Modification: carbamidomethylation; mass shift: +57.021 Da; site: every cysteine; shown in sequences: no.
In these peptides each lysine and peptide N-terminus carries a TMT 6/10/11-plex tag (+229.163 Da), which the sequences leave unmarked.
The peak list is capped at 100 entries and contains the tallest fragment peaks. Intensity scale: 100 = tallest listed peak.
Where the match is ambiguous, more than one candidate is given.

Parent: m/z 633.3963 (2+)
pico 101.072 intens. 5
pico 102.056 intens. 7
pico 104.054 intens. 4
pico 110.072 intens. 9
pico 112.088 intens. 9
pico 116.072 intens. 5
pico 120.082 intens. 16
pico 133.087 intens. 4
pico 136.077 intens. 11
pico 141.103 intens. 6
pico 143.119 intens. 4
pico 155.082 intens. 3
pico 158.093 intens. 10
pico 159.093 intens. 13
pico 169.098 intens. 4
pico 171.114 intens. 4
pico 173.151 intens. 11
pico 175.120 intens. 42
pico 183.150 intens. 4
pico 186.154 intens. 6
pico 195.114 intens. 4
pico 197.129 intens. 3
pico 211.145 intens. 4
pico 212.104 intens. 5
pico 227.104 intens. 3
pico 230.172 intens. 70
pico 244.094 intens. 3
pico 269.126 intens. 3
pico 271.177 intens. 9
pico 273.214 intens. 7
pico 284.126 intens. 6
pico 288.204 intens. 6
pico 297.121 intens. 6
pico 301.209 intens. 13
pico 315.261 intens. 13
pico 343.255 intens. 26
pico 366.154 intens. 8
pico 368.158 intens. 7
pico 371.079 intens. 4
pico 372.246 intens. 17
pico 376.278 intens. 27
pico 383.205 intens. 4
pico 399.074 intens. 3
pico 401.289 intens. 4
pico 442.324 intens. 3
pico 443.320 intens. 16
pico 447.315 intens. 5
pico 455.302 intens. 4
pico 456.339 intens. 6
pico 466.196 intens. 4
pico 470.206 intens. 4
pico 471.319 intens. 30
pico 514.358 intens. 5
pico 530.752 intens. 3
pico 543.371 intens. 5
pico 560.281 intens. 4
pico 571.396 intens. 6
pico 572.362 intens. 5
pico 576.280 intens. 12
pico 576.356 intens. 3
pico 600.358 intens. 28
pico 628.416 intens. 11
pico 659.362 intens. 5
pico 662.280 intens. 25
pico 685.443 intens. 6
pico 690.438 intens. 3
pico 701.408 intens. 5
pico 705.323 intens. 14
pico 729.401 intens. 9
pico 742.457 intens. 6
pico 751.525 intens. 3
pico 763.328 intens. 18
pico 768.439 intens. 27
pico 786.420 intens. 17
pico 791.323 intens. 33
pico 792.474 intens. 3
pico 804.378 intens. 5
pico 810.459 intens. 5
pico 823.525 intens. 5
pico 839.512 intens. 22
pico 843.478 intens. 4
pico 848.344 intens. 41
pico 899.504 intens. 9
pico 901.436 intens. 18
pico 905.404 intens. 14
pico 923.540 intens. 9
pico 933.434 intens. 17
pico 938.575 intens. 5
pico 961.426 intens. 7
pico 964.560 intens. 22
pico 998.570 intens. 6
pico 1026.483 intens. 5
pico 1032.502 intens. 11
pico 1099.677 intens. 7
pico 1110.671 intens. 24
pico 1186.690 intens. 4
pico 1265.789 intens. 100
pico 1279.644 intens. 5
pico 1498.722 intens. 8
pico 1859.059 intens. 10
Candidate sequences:
  LIFSEAK | about even, 50%
Observed mass: 1264.778 Da
Identified fragments: imm. E (102.056), imm. F (120.082), intact tag (230.172), a_1 (315.261), b_1 (343.255), y_1 (376.278), y_2 (447.315), b_2 (456.339), y_3 (576.356), b_4 (690.438), y_5 (810.459), y_6 (923.540), precursor (1265.789)

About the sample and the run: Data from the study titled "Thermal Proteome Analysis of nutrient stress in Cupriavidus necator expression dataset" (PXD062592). The sample material stems from Cupriavidus necator H16. Recorded for this sample: strain: H16; material: cells. The protease here was trypsin. Recorded on Q Exactive. Fragments with a clear isotope pattern were recalculated as singly charged ions.